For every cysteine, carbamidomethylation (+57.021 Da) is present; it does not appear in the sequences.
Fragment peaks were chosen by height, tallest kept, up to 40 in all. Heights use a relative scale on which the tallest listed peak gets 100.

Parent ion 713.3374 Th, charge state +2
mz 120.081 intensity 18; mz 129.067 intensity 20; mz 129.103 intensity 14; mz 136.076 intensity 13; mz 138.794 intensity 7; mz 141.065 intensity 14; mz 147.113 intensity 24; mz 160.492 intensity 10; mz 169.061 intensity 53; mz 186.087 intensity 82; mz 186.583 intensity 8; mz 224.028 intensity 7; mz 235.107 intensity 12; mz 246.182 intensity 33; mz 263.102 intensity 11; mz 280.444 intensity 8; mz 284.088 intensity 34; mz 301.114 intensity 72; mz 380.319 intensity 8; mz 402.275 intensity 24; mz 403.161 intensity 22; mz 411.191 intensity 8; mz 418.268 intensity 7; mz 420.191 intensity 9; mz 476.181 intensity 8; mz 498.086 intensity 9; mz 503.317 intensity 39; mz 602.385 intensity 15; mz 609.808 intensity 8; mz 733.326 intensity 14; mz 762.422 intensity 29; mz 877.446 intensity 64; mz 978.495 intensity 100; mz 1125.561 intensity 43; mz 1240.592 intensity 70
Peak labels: y1 +K at 147.113; y2 +V at 246.182; y4 +GV at 402.275; y5 +T at 503.317; y6 +V at 602.385; y7 +C at 762.422; y8 +D at 877.446; y9 +T at 978.495; y10 +F at 1125.561; y11 +D at 1240.592; b2 +GQ at 186.087; b3 +D at 301.114; y1-H2O at 129.103; b2-NH3 at 169.061; b3-NH3 at 284.088; internal DF-CO at 235.107; internal DF at 263.102; internal TDCV at 476.181; imm F at 120.081
Best candidate: GQDFTDCVTGVVK, probability 99%
Chemical formula: C60H96N16O22S
Mass error: -0.2 ppm
Share of listed intensity explained: 81%
Taxon: Aspergillus oryzae
Stretches of unproven order: G1-Q2, G10-V11

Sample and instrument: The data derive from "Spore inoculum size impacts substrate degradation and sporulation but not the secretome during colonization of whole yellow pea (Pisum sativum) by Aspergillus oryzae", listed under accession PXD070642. The study's record names Lathyrus oleraceus and Aspergillus oryzae RIB40. Sample conditions: material: aqueous extract of colonized pea; time: 7 days; medium: whole yellow pea (solid-state fermentation). Digestion was done with trypsin. Instrument | Orbitrap Exploris 480.